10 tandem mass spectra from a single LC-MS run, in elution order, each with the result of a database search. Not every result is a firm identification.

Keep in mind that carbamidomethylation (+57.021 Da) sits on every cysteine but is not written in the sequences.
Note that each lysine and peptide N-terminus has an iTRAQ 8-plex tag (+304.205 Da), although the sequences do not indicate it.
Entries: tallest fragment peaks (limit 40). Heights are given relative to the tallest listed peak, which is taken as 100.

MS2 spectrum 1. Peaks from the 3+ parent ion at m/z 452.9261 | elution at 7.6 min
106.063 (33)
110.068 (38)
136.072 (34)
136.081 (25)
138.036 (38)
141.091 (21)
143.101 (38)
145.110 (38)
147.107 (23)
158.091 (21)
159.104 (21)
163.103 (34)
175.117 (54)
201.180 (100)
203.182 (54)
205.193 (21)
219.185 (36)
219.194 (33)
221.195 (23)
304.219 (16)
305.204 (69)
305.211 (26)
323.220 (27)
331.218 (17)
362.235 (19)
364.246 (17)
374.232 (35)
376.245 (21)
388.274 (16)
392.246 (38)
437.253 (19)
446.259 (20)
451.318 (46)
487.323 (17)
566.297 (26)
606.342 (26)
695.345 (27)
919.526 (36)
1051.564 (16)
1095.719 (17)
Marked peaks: 175.12 [y1 +R]; 437.25 [y3 +VY]; 566.30 [y4 +E]; 695.35 [y5 +E]; 392.25 [b1 +S]; 331.22 [b3++ +LR]; 919.53 [b5 +EE]; 158.09 [y1-NH3]; 487.32 [b2-H2O]; 364.25 [a1]; 305.21 [cleaved tag]
Candidates, best first: {"SLREEVYR at M+1": "99%"}
Modified residues: only the fixed ones
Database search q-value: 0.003

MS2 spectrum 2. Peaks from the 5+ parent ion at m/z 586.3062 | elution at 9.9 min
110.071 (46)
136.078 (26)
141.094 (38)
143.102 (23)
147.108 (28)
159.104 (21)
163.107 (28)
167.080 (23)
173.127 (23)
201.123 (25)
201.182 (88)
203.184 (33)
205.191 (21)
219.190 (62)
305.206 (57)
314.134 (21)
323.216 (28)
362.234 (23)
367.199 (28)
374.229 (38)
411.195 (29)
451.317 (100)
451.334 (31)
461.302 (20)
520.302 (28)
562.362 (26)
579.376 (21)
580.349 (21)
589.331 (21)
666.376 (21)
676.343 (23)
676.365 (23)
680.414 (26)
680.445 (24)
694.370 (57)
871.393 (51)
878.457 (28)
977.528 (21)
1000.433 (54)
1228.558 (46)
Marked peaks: 451.32 [y1 +K]; 579.38 [y2 +Q]; 680.41 [y3 +T]; 520.30 [b2 +SQ]; 694.37 [b4 +SS]; 878.46 [b6 +PS]; 977.53 [b7 +V]; 589.33 [b3-H2O]; 676.37 [b4-H2O]; 666.38 [a4]; 314.13 [int. PES]
Candidates, best first: {"SQSSPSVTVDSPPESSSAAAATQK": "90%"}
Modified residues: only the fixed ones
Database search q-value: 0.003
From protein: Dihydroxy-acid dehydratase (Ahy_B04g069398, A0A444ZCI6)

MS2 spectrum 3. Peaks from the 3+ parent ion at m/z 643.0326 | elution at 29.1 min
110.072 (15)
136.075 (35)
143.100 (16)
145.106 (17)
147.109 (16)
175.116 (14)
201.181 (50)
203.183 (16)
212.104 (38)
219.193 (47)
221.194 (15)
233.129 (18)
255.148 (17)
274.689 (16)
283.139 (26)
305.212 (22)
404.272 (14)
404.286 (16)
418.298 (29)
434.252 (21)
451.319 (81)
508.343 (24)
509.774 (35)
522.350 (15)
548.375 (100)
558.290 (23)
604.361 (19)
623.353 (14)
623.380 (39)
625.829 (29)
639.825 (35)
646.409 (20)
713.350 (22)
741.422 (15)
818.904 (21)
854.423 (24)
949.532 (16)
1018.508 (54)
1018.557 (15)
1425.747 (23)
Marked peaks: 451.32 [y1 +K]; 508.34 [y2 +G]; 418.30 [b1 +I]; 646.41 [b3 +LD]; 305.21 [cleaved tag]
Candidates, best first: {"ILDDSTLEIN(deam)GK": "50%"}

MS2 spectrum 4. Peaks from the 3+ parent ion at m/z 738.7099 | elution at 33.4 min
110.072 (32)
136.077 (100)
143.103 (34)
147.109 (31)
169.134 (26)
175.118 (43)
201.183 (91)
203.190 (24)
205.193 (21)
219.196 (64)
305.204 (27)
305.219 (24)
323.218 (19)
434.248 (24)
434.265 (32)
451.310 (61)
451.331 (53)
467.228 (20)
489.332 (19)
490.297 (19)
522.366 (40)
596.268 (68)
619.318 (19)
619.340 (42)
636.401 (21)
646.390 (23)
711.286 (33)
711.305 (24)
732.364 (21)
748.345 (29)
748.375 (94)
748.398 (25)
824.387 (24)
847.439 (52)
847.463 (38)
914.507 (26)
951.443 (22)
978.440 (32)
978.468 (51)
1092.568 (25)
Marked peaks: 175.12 [y1 +R]; 467.23 [y3 +YE]; 596.27 [y4 +E]; 711.29 [y5 +N(deam)]; 824.39 [y6 +L]; 978.44 [y8 +GP]; 490.30 [b3 +GGA]; 619.34 [b4 +E]; 748.38 [b5 +E]; 847.44 [b6 +V]; 732.36 [precursor-H2O+++]; 136.08 [imm(Y)]
Candidates, best first: {"GGAEEVFQLGPLN(deam)EYER at M+1": "90%"}
Modified residues: deamidation on N13

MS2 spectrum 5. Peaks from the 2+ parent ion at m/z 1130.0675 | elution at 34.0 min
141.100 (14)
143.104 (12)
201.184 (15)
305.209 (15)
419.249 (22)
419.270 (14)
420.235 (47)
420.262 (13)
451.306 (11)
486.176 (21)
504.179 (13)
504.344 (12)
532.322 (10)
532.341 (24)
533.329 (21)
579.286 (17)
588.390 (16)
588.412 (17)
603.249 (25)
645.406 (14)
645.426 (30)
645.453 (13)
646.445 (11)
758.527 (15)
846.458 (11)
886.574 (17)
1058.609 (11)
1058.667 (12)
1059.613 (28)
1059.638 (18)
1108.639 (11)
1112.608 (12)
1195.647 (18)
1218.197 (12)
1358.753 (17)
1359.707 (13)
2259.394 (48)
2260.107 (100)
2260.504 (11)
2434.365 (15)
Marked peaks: 579.29 [y4]; 419.25 [b1 +N]; 532.34 [b2 +L]; 504.34 [a2]
Candidates, best first: {"NLSPNVTEYEIDQEFR at M+1": "45%"}

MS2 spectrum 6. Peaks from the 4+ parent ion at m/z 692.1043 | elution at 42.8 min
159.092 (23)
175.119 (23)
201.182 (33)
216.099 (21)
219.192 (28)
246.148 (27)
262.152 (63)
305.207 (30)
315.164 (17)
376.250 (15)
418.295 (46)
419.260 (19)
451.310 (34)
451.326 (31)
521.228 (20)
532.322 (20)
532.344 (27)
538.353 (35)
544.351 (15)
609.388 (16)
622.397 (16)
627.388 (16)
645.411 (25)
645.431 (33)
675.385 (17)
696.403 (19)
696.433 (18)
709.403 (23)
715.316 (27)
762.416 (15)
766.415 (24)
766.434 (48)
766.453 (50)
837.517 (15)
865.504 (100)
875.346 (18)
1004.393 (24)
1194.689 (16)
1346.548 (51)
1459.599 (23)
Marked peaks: 175.12 [y1 +R]; 262.15 [y2 +S]; 521.23 [y5 +GSD]; 715.32 [y7 +GH]; 875.35 [y8 +C]; 1004.39 [y9 +E]; 1346.55 [y13]; 1459.60 [y14 +I]; 418.30 [b1 +I]; 766.43 [b5]; 865.50 [b6 +V]; 837.52 [a6]
Candidates, best first: {"ISGFGVITNIIN(deam)GGIECGHGSDSR": "80%", "ISGFGVITNIINGGIECGHGSDSR at M+1": "5%"}
Either deamidation, or the instrument picked a heavier isotope.
From protein: chitinase (Ahy_A01g003889, A0A445EU47)

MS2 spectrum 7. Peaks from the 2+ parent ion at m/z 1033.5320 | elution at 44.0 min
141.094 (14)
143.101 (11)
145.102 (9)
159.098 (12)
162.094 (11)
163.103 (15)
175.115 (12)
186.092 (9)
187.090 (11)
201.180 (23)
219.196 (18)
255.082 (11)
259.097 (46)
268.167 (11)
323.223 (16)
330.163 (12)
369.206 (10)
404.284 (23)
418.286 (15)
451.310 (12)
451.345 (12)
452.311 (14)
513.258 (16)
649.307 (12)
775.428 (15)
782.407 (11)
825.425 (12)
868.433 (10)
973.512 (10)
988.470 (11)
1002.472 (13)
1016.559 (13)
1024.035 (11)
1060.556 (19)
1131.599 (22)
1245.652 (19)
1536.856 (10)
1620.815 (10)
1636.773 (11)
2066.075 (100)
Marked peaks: 404.28 [b1 +V]; 775.43 [b4 +ENQ]; 1060.56 [b7 +EGV]; 1131.60 [b8 +A]; 1245.65 [b9 +N]; 1636.77 [b12 +FDE]; 988.47 [y9-H2O]
Candidates, best first: {"VENQEGVANFDEILAN": "80%"}

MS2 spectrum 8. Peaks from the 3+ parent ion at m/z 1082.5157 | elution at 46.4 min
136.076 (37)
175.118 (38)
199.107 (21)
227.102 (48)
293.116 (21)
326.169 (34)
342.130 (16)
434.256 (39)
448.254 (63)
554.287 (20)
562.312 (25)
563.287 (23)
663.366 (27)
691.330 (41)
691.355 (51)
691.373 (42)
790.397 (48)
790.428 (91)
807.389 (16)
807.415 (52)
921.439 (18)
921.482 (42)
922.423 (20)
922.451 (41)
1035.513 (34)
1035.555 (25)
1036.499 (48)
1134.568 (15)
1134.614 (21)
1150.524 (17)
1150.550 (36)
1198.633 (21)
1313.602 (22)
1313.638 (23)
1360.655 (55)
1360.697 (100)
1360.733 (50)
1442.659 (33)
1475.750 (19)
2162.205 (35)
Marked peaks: 175.12 [y1 +R]; 448.25 [y4 +TAT]; 563.29 [y5 +D]; 807.42 [y7 +ML]; 922.42 [y8 +D]; 1035.51 [y9 +L]; 1134.57 [y10 +V]; 1360.70 [y12 +PE]; 434.26 [b1 +E]; 562.31 [b2 +Q]; 691.36 [b3 +E]; 790.43 [b4 +V]; 921.48 [b5 +M]; 1036.50 [b6 +N(deam)]; 1150.52 [b7 +N]; 1313.60 [b8 +Y]; 1442.66 [b9 +E]; 663.37 [a3]; 199.11 [int. PE-CO]; 227.10 [int. PE]; 293.12 [int. YE]; 326.17 [int. PEV]; 342.13 [int. DPE]; 554.29 [int. PEVLD]; 136.08 [imm(Y)]
Candidates, best first: {"EQEVMN(deam)NYEVQTDPEVLDMLDTATR": "90%"}
Modified residues: deamidation on N6
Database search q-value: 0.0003

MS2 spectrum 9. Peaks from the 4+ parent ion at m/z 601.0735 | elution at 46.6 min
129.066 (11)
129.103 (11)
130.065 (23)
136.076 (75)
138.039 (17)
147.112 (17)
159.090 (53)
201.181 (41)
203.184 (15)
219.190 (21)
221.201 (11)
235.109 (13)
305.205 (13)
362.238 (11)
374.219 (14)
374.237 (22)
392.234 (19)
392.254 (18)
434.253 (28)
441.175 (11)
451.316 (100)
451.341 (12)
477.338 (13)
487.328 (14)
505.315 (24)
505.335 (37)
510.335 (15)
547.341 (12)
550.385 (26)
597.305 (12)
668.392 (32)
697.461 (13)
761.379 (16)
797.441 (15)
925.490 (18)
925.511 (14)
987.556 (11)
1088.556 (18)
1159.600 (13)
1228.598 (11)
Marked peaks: 451.32 [y1 +K]; 550.39 [y2 +V]; 697.46 [y3 +F]; 505.34 [b2 +SL]; 668.39 [b3 +Y]; 797.44 [b4 +E]; 925.49 [b5 +Q]; 1088.56 [b6 +Y]; 1159.60 [b7 +A]; 487.33 [b2-H2O]; 1228.60 [b8-H2O]; 477.34 [a2]; 235.11 [int. YA]; 136.08 [imm(Y)]; 159.09 [imm(W)]
Candidates, best first: {"SLYEQYASWGVDFVK at M+1": "99%"}
Modified residues: only the fixed ones
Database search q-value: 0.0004

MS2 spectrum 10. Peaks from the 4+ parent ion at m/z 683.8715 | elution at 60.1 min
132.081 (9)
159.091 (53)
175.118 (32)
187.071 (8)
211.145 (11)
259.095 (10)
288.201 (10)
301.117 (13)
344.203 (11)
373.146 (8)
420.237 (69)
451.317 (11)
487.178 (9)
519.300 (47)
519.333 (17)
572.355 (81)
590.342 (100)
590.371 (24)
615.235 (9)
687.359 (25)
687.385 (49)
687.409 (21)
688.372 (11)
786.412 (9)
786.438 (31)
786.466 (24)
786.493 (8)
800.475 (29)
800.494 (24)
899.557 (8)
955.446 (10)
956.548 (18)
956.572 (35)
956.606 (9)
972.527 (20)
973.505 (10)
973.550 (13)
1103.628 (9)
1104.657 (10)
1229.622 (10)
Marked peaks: 175.12 [y1 +R]; 288.20 [y2 +I]; 572.36 [y5 +GQV]; 687.39 [y6 +N(deam)]; 786.44 [y7 +V]; 972.53 [y8 +W]; 1229.62 [y11 +AGE]; 420.24 [b1 +D]; 519.30 [b2 +V]; 590.34 [b3 +A]; 687.41 [b4 +P]; 800.48 [b5 +L]; 899.56 [b6 +V]; 956.57 [b7 +G]; 1103.63 [b8 +F]; 187.07 [int. DA]; 211.15 [int. PL]; 373.15 [int. GEW]; 159.09 [imm(W)]
Candidates, best first: {"DVAPLVGFLATDAGEWVN(deam)GQVIR": "99%"}
Modified residues: deamidation on N18
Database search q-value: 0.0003

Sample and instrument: The analysed material came from Arachis hypogaea. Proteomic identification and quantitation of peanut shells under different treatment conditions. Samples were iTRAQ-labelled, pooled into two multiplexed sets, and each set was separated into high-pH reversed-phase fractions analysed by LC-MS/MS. The peptides come from proteins digested with trypsin. Instrument for these spectra: TripleTOF 5600.